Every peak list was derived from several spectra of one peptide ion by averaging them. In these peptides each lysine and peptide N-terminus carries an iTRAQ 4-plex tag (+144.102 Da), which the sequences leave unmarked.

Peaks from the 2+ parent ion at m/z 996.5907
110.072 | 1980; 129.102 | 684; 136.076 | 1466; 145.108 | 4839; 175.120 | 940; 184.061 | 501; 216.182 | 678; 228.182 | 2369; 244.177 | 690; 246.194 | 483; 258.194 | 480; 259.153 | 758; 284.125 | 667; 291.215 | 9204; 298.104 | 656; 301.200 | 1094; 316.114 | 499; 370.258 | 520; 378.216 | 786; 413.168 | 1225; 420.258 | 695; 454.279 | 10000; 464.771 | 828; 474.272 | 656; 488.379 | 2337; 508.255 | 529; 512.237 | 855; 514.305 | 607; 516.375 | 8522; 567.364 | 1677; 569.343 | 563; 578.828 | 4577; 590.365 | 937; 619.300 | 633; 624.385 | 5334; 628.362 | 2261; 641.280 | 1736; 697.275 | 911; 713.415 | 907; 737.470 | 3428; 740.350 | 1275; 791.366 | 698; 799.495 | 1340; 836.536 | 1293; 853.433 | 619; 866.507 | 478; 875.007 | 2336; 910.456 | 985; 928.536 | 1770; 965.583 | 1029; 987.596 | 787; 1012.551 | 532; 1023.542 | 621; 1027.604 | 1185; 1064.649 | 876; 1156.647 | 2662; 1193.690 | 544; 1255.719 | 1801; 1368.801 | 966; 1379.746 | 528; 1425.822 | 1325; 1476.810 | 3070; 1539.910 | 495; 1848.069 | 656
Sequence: VKPGEEVEVLGIYK (0.99)
Mods: only the fixed ones
Molecular formula: C84[13C]9H154N19[15N]3O25
Intensity explained: 79%
Bond coverage: 12 of 13
Residues the ladder does not order: G4-E5
Peak labels: 136.076 immonium Y; 145.108 cleaved tag; 216.182 a1; 244.177 b1; 284.125 int(PGE); 291.215 y1; 298.104 int(GEE-H2O); 316.114 int(GEE); 370.258 int(KP); 413.168 int(PGEE); 454.279 y2; 488.379 a2; 512.237 int(PGEEV); 514.305 b7++; 516.375 b2; 567.364 y3; 578.828 b8++; 624.385 y4; 628.362 b9++; 641.280 int(PGEEVE); 713.415 b11++; 737.470 y5; 799.495 b5; 836.536 y6; 875.007 y13++; 928.536 b6; 965.583 y7; 987.596 prec-H2O++; 1027.604 b7; 1064.649 y8; 1156.647 b8; 1193.690 y9; 1255.719 b9; 1368.801 b10; 1379.746 y11; 1425.822 b11; 1476.810 y12

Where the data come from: Taxonomy: Plasmodium falciparum. Fragmentation mode: HCD.